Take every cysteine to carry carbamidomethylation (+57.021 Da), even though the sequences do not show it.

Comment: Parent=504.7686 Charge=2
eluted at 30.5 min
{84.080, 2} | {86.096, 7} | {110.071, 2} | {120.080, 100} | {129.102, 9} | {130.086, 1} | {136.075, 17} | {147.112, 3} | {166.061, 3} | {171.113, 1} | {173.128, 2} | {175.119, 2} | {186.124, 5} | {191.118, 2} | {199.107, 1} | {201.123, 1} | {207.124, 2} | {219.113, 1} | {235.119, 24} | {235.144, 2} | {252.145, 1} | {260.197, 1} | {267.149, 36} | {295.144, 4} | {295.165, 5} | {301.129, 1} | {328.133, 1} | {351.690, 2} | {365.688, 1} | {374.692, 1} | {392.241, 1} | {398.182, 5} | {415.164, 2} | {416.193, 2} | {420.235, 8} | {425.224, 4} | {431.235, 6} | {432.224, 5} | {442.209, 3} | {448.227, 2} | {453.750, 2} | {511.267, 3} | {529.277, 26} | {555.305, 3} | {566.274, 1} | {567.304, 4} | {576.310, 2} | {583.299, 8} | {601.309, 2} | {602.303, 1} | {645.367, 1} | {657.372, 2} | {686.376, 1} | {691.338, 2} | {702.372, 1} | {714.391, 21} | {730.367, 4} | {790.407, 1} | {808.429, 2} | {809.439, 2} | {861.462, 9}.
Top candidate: FFGKPHYL
How sure: 0.99
Intensity explained: 76% | Backbone bonds with an ion: 6 of 7 | Protein match: Uncharacterized protein (CTI18_03575, A0A2G8IAC2) | Observed mass: 1007.523 Da | Peptide ends: one end was not made by the enzyme
Peak labels: 295.165 (y(2) +YL), 432.224 (y(3) +H), 529.277 (y(4) +P), 657.372 (y(5) +K), 714.391 (y(6) +G), 861.462 (y(7) +F), 431.235 (y(7)²⁺), 295.144 (b(2) +FF), 511.267 (y(4)-H2O), 267.149 (a(2)), 186.124 (internal GK), 207.124 (internal PH-CO), 235.119 (internal PH), 301.129 (internal HY), 398.182 (internal PHY), 420.235 (internal GKPH), 84.080 (immonium K-NH3), 86.096 (immonium L/I), 110.071 (immonium H), 120.080 (immonium F), 136.075 (immonium Y)

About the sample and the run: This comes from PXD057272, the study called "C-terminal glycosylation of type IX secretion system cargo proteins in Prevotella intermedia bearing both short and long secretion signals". The sample was obtained from Prevotella intermedia ATCC 25611 = DSM 20706. Anaerobic culture 24 h; membrane, vesicle and culture fluid fractions; partial TFMS deglycosylation; SDS-PAGE into 12 gel segments, in-gel trypsin digestion; nanoLC-MS/MS on Orbitrap Fusion Lumos with FAIMS (-25/-45 V), HCD and targeted CID. Conditions of this sample: strain: ATCC 25611; medium: brain-heart infusion and tryptic soy broth with hemin, vitamin K and cysteine; time: 24 h growth. The peptides come from proteins digested with trypsin. Instrument: Orbitrap Fusion Lumos.